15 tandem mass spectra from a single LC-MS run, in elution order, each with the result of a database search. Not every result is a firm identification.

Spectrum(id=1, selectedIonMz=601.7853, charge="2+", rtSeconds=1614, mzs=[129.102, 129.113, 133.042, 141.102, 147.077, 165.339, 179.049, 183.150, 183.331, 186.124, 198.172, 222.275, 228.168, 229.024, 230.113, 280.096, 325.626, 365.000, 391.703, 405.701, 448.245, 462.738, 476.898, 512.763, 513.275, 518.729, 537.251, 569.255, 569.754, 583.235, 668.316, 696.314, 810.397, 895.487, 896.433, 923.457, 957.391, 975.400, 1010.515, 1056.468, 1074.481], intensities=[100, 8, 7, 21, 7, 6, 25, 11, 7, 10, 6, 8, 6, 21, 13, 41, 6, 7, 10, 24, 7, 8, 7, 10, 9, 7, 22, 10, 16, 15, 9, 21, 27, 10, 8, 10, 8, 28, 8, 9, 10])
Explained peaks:
179.05	y1 +C[Carbamidomethyl]
280.10	y2 +T
975.40	y8
1074.48	y9 +V
228.17	b2 +KV
810.40	b7
405.70	b7²⁺
512.76	b9²⁺ +IT
957.39	y8-H2O
1056.47	y9-H2O
133.04	imm. C(cam)
Sequence: KVGEVC[Carbamidomethyl]HITC[Carbamidomethyl] (99%)
Modifications: carbamidomethylation on C6 and carbamidomethylation on C10
Bonds covered: 5 of 9
Residues whose order the peaks leave open: G3-H7

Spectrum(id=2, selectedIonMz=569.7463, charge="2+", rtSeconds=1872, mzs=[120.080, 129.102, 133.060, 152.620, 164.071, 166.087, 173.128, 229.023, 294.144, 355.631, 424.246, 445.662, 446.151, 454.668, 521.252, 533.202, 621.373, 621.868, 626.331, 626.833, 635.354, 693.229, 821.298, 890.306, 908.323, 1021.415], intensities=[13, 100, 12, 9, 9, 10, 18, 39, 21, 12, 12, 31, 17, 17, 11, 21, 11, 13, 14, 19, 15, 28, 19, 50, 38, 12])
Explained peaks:
533.20	b4
693.23	b5 +C[Carbamidomethyl]
821.30	b6 +Q
908.32	b7 +S
454.67	b7²⁺
1021.42	b8 +L
890.31	b7-H2O
445.66	b7-H2O²⁺
446.15	b7-NH3²⁺
Sequence: KC[Carbamidomethyl]EDC[Carbamidomethyl]QSLV (99%)
Modifications: carbamidomethylation on C2 and carbamidomethylation on C5
Bonds covered: 5 of 8
Residues whose order the peaks leave open: K1-D4

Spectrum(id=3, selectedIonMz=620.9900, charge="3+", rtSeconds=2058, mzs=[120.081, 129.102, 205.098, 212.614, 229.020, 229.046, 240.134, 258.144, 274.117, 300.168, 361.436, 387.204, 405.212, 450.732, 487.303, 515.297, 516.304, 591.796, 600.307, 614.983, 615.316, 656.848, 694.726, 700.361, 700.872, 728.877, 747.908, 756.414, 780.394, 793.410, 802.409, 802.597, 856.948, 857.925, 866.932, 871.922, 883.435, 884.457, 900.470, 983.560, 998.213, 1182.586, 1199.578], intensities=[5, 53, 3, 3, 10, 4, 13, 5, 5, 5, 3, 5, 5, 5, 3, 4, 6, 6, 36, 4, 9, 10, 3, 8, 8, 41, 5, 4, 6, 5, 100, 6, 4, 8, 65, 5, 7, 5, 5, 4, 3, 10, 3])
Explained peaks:
900.47	y7
450.73	y7²⁺
600.31	y10²⁺ +PTT
656.85	y11²⁺ +L
700.36	y12²⁺ +S
728.88	y13²⁺ +G
802.41	y14²⁺ +F
866.93	y15²⁺ +E
258.14	b2 +KE
405.21	b3 +F
883.44	y7-NH3
1182.59	y10-NH3
591.80	y10-NH3²⁺
793.41	y14-H2O²⁺
857.93	y15-H2O²⁺
240.13	b2-H2O
387.20	b3-H2O
614.98	p-H2O³⁺
615.32	p-NH3³⁺
205.10	internal FG
120.08	imm. F
Sequence: KEFGSLPTTPSEQRQR (90%)
Modifications: none
Bonds covered: 7 of 15
Residues whose order the peaks leave open: P7-T9, P10-R16

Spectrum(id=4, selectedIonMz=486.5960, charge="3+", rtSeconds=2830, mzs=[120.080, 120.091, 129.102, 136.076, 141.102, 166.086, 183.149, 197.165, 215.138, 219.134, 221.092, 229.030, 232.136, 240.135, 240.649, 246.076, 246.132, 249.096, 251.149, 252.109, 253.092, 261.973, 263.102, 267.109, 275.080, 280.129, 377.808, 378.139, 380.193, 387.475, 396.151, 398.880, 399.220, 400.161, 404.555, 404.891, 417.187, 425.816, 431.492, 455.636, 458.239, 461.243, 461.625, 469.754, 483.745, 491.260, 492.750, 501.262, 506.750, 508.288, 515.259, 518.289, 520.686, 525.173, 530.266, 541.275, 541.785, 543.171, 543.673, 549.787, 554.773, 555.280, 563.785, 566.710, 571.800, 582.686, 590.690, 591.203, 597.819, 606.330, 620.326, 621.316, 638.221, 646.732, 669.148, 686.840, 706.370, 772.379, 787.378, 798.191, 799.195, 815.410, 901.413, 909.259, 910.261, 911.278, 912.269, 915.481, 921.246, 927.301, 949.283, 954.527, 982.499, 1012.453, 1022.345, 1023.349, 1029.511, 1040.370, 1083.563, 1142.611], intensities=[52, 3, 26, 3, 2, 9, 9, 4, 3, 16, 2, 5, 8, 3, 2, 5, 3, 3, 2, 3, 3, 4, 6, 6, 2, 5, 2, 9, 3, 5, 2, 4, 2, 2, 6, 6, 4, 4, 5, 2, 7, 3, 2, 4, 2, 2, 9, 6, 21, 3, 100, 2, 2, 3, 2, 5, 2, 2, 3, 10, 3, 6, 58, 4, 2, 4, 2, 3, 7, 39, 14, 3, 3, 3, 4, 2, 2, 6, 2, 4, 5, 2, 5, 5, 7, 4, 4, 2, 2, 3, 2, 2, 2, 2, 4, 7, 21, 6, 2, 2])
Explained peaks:
219.13	y2 +IS
458.24	b7²⁺
1029.51	b8 +N
515.26	b8²⁺
563.79	b9²⁺ +P
620.33	b10²⁺ +I
240.14	b2-H2O
506.75	b8-NH3²⁺
Sequence: KELERVC[Carbamidomethyl]NPIIS (90%)
Modifications: carbamidomethylation on C7
Bonds covered: 4 of 11
Residues whose order the peaks leave open: K1-C7, I11-S12

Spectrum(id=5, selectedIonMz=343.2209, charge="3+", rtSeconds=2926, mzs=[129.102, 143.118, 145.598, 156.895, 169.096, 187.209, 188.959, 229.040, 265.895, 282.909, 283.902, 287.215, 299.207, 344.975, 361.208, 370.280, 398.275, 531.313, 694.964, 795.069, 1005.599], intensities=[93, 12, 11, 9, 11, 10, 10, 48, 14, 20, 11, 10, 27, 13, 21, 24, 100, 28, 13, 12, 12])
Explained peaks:
361.21	y3 +KVD
531.31	y5 +GI
299.21	b3 +KGI
398.28	b4 +V
169.10	b2-NH3
370.28	a4
Sequence: KGIVVGIKVD (90%)
Modifications: none
Bonds covered: 4 of 9
Residues whose order the peaks leave open: K1-I3, G6-I7, K8-D10

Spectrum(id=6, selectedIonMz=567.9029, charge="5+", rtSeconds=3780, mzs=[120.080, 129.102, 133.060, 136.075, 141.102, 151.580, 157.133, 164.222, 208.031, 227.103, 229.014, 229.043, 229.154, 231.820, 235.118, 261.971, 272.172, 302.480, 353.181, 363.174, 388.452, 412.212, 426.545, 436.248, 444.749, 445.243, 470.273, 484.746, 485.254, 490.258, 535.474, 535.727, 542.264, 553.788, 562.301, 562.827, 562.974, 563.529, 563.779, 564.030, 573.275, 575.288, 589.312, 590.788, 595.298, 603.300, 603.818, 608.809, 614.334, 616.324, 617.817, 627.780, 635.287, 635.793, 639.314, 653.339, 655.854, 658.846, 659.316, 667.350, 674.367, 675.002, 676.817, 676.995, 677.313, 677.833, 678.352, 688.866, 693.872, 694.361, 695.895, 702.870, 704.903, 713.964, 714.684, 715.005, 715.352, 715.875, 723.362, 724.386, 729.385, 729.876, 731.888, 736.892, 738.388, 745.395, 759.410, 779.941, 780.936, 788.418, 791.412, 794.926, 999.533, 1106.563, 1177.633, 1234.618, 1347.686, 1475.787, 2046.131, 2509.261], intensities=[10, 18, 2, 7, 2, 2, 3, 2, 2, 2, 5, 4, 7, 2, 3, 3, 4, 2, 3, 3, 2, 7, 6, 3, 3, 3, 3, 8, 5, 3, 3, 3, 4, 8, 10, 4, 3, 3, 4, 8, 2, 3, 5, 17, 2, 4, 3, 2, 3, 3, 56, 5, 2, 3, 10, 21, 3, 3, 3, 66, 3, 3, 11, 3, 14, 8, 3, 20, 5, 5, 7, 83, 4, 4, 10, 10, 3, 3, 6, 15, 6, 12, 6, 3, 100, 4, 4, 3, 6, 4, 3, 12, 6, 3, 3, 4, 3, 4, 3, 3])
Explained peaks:
272.17	y2 +PR
484.75	y9²⁺
542.26	y10²⁺ +D
590.79	y11²⁺ +P
639.31	y12²⁺ +P
426.55	y12³⁺
723.36	y14²⁺ +PA
603.30	y17³⁺ +PHQ
695.90	b12²⁺
779.94	b14²⁺ +PA
120.08	imm. F
Sequence: KPLLQSFTLPHQPAPPDAGPGEREPR (90%)
Modifications: none
Bonds covered: 7 of 25
Residues whose order the peaks leave open: K1-L9, P10-Q12, P13-A14, A18-E24, P25-R26

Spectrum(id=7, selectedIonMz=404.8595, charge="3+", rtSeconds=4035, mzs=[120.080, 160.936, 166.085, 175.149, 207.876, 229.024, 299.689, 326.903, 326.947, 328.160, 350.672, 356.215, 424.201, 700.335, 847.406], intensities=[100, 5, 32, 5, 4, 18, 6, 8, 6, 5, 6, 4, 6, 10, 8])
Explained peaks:
166.09	y1 +F
700.34	b6
350.67	b6²⁺
847.41	b7 +F
424.20	b7²⁺
120.08	imm. F
Sequence: KAHTDFFEAF (90%)
Modifications: none
Bonds covered: 3 of 9
Residues whose order the peaks leave open: K1-F6, E8-A9

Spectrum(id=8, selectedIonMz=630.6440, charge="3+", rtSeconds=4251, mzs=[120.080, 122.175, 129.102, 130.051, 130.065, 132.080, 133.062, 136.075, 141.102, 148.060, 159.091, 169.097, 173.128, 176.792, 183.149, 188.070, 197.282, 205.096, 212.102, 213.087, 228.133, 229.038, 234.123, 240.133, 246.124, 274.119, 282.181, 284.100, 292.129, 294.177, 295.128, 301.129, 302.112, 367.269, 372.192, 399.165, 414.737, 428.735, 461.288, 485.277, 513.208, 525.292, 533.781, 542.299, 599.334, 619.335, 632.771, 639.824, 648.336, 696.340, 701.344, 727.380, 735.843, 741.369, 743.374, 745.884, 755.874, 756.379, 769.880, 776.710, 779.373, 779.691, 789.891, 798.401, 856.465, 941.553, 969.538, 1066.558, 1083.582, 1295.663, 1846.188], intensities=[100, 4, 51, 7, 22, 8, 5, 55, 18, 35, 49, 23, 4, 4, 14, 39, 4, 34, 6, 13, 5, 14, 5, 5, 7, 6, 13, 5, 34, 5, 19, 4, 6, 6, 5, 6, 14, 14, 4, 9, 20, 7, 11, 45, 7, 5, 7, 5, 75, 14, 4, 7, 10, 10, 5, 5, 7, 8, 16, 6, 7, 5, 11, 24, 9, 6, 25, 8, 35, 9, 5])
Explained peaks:
148.06	y1 +E
295.13	y2 +F
372.19	b3 +KEN
743.37	b6 +RQS
856.47	b7 +I
428.74	b7²⁺
969.54	b8 +I
485.28	b8²⁺
1083.58	b9 +N
542.30	b9²⁺
1295.66	b11 +PD
648.34	b11²⁺
741.37	b12²⁺ +W
798.40	b13²⁺ +N
130.05	y1-H2O
240.13	b2-H2O
1066.56	b9-NH3
533.78	b9-NH3²⁺
639.82	b11-NH3²⁺
789.89	b13-NH3²⁺
941.55	a8
212.10	internal NP
213.09	internal PD
228.13	internal IN
274.12	internal DW-CO
301.13	internal WN
302.11	internal DW
399.17	internal PDW
513.21	internal NPDW
120.08	imm. F
159.09	imm. W
Sequence: KENRQSIINPDWNFE (99%)
Modifications: none
Bonds covered: 9 of 14
Residues whose order the peaks leave open: K1-N3, R4-S6, P10-D11

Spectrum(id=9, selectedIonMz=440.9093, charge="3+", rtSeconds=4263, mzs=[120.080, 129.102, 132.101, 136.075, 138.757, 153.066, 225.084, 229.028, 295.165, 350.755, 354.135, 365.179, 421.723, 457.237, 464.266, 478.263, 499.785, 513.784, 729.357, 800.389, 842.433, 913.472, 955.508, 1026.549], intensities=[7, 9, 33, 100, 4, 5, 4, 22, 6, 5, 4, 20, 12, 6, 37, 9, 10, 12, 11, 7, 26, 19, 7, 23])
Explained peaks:
132.10	y1 +L
295.17	y2 +Y
729.36	b6
365.18	b6²⁺
842.43	b7 +L
421.72	b7²⁺
955.51	b8 +I
478.26	b8²⁺
1026.55	b9 +A
513.78	b9²⁺
136.08	imm. Y
Sequence: KEERADLIAYL (99%)
Modifications: none
Bonds covered: 5 of 10
Residues whose order the peaks leave open: K1-D6

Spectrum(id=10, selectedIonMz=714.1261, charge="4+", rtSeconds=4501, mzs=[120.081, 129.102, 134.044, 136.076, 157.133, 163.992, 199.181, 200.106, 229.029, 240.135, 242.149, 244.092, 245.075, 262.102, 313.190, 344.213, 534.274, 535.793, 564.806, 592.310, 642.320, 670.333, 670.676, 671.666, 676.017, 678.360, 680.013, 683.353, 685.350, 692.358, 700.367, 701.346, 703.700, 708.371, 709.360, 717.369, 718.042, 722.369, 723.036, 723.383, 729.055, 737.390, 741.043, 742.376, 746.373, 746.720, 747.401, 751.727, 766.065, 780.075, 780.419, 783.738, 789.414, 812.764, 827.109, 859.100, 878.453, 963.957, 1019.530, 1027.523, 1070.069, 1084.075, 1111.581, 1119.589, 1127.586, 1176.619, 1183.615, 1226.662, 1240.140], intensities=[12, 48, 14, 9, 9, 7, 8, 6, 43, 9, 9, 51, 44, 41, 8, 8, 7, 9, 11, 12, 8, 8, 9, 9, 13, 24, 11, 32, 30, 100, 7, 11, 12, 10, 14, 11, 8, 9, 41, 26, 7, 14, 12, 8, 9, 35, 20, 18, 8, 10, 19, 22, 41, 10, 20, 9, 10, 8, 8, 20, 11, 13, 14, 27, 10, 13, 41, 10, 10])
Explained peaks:
134.04	y1 +D
262.10	y2 +Q
670.68	y17³⁺
878.45	b14²⁺
1027.52	b17²⁺ +NAL
685.35	b17³⁺
1084.08	b18²⁺ +L
723.04	b18³⁺
1119.59	b19²⁺ +A
746.72	b19³⁺
1183.62	b20²⁺ +Q
789.41	b20³⁺
1240.14	b21²⁺ +L
827.11	b21³⁺
244.09	y2-H2O
245.08	y2-NH3
670.33	y6-NH3
240.14	b2-H2O
136.08	imm. Y
Sequence: KEYPAVRYRGEYKDNALLAQLIQD (90%)
Modifications: none
Bonds covered: 9 of 23
Residues whose order the peaks leave open: K1-R7, Y8-D14, N15-L17

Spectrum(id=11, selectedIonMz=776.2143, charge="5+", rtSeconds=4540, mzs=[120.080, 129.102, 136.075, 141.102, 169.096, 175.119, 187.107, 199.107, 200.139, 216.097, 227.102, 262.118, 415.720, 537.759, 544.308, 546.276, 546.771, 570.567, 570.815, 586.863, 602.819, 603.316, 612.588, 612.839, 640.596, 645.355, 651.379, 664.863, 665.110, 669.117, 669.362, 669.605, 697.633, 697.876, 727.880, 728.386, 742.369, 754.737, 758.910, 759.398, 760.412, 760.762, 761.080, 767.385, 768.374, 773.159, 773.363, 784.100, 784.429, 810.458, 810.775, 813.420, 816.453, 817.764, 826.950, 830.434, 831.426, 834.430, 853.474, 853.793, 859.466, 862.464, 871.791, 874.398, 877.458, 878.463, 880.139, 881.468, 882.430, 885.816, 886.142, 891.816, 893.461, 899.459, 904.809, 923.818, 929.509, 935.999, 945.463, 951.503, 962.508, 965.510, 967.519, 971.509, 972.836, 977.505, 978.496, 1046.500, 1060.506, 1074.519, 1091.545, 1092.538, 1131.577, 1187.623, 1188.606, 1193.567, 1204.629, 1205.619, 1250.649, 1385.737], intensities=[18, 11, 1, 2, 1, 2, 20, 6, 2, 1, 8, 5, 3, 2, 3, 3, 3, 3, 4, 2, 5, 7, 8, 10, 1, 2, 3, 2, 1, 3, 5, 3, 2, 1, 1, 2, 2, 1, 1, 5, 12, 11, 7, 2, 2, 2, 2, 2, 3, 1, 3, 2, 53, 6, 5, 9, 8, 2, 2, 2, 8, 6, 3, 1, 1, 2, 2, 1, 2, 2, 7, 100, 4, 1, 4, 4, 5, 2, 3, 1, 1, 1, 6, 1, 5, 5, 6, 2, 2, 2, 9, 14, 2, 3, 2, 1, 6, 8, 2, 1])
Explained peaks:
175.12	y1 +R
586.86	y10²⁺
651.38	y11²⁺ +E
760.41	y20³⁺
784.10	y21³⁺ +A
859.47	y23³⁺ +EP
891.82	y24³⁺ +P
929.51	y25³⁺ +L
967.52	y26³⁺ +N
544.31	b5
645.36	b6 +T
759.40	b7 +N
830.43	b8 +A
415.72	b8²⁺
977.51	b9 +F
1091.55	b10 +N
546.28	b10²⁺
1204.63	b11 +L
602.82	b11²⁺
199.11	b2-NH3
742.37	b7-NH3
1074.52	b10-NH3
537.76	b10-NH3²⁺
141.10	internal PA-CO
169.10	internal PA
200.14	internal KA
216.10	internal SQ
227.10	internal PE
262.12	internal FN
120.08	imm. F
603.32	b11²⁺ isotope
784.43	y21³⁺ isotope
Sequence: KSQSLTNAFNLPEPAPPRPSLSQDEVKAETIRSLR (90%)
Modifications: none
Bonds covered: 13 of 34
Residues whose order the peaks leave open: K1-L5, E13-P14, P16-D24, V26-L34

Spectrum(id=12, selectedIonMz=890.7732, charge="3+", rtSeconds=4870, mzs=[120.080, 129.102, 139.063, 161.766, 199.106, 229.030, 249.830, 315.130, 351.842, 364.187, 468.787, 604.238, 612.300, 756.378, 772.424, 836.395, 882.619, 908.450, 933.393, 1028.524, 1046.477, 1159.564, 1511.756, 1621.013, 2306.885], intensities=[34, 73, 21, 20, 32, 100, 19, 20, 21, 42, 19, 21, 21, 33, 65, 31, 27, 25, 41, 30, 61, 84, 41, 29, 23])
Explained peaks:
772.42	y7
1511.76	y13
756.38	y13²⁺
604.24	b5
933.39	b8 +LTD
1046.48	b9 +I
1159.56	b10 +L
Sequence: KAC[Carbamidomethyl]DELTDILPEQEQQGLQEAVR (60%)

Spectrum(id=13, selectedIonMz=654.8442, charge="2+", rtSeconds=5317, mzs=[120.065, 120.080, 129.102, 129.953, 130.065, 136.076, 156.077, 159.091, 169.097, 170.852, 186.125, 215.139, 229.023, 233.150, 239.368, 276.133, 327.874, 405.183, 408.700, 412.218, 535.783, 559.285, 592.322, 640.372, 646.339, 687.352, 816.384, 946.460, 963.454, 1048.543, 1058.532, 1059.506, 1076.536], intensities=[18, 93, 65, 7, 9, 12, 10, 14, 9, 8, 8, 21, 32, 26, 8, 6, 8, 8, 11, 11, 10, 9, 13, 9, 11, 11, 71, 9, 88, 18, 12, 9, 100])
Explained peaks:
120.07	y1 +T
233.15	y2 +L
186.13	b2 +KG
412.22	b4 +PE
559.29	b5 +F
687.35	b6 +Q
816.38	b7 +E
408.70	b7²⁺
963.45	b8 +F
1076.54	b9 +L
215.14	y2-H2O
169.10	b2-NH3
1058.53	b9-H2O
1059.51	b9-NH3
1048.54	a9
646.34	p-NH3²⁺
276.13	internal FQ
120.08	imm. F
Sequence: KGPEFQEFLLT (99%)
Modifications: none
Bonds covered: 8 of 10
Residues whose order the peaks leave open: K1-G2, P3-E4

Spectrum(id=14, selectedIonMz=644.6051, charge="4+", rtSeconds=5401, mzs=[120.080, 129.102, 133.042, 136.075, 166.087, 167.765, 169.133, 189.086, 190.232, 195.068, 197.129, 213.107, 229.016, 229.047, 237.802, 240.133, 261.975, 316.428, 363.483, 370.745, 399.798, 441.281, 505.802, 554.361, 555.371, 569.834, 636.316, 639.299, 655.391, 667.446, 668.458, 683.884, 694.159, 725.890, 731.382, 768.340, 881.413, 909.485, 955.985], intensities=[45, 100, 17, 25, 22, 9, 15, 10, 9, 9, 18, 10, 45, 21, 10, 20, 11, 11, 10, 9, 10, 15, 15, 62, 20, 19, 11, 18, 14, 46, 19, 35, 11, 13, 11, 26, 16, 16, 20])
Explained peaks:
166.09	y1 +F
639.30	y5
768.34	y6 +E
881.41	y7 +L
441.28	b4
554.36	b5 +I
667.45	b6 +I
120.08	imm. F
Sequence: KVVNIIPVIAKADTMTLEEKSEF (90%)
Modifications: none
Bonds covered: 7 of 22
Residues whose order the peaks leave open: K1-N4, P7-T16, E19-E22

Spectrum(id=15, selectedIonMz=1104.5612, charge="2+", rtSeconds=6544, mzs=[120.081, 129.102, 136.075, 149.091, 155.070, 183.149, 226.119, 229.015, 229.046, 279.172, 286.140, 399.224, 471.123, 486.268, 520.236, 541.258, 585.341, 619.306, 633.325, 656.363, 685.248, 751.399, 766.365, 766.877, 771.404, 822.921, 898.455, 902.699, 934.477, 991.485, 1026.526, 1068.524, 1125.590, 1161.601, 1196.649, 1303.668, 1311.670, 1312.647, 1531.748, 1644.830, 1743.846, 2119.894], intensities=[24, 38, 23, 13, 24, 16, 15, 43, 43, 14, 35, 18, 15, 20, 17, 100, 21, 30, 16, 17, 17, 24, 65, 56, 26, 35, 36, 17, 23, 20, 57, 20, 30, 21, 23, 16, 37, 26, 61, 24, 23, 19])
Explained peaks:
279.17	y2 +LF
541.26	b5
751.40	b7 +PI
898.46	b8 +F
1026.53	b9 +Q
1125.59	b10 +V
1196.65	b11 +A
1311.67	b12 +D
1531.75	b14 +YG
766.37	b14²⁺
1644.83	b15 +I
822.92	b15²⁺
226.12	b2-H2O
286.14	internal VAD
399.22	internal IVAD
486.27	internal PIFQ
585.34	internal PIFQV
120.08	imm. F
136.08	imm. Y
Sequence: KDPEAPIFQVADYGIVADLF (99%)
Modifications: none
Bonds covered: 10 of 19
Residues whose order the peaks leave open: K1-A5, P6-I7, Y13-G14, V16-D18, L19-F20

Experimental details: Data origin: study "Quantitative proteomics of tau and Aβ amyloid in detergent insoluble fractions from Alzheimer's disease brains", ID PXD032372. The sample was taken from Homo sapiens. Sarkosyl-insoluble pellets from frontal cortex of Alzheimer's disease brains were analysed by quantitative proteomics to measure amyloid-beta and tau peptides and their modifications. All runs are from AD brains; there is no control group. Sample conditions: material: frontal cortex; clinical group: Alzheimer's disease. Proteolytic enzyme: Lys-N. Precursors were fragmented using HCD; instrument: Orbitrap Eclipse.